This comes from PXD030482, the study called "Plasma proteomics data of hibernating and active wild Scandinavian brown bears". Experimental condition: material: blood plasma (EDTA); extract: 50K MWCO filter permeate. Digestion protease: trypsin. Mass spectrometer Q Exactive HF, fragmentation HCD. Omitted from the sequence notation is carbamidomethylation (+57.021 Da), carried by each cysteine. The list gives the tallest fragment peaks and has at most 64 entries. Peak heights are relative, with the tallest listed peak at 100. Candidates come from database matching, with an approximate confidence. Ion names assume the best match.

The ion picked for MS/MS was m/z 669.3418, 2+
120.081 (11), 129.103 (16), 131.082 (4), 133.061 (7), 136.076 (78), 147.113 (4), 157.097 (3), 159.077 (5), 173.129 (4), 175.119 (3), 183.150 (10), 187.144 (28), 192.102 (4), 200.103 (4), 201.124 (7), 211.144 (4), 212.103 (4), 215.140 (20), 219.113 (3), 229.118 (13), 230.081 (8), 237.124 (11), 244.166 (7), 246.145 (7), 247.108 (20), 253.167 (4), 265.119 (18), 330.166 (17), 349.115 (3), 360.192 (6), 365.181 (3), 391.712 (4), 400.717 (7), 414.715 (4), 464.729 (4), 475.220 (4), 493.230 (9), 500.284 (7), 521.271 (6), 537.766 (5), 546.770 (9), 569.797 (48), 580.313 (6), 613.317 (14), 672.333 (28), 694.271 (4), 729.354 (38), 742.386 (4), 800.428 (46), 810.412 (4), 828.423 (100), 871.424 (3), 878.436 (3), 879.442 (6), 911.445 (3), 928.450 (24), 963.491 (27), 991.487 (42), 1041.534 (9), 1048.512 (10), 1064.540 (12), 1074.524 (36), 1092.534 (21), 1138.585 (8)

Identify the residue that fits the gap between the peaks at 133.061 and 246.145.
The residue mass of leucine or isoleucine (L/I) is 113.084, which matches the gap of 113.084.

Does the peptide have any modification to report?
No, nothing to report.

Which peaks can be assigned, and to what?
{"133.061": "y1 +N", "246.145": "y2 +L", "500.284": "b4", "672.333": "b6 +GD", "729.354": "b7 +G", "365.181": "b7++", "828.423": "b8 +V", "414.715": "b8++", "991.487": "b9 +Y", "1092.534": "b10 +T", "546.770": "b10++", "229.118": "y2-NH3", "330.166": "y3-NH3", "493.230": "y4-NH3", "253.167": "b2-NH3", "810.412": "b8-H2O", "1074.524": "b10-H2O", "537.766": "b10-H2O++", "800.428": "a8", "963.491": "a9", "1064.540": "a10", "129.103": "internal-GV-CO", "157.097": "internal-GV", "187.144": "internal-TL-CO", "215.140": "internal-TL", "237.124": "internal-YT-CO", "247.108": "internal-YT-H2O", "265.119": "internal-YT", "136.076": "imm Y"}

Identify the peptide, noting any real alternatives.
LRTEGDGVYTLN, probability 0.99

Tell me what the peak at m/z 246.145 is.
You are looking at y2 at m/z 246.145, which corresponds to the last 2 residues (LN), charge 1+.

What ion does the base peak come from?
m/z 828.423 represents b8, namely the first 8 residues (LRTEGDGV), charge 1+.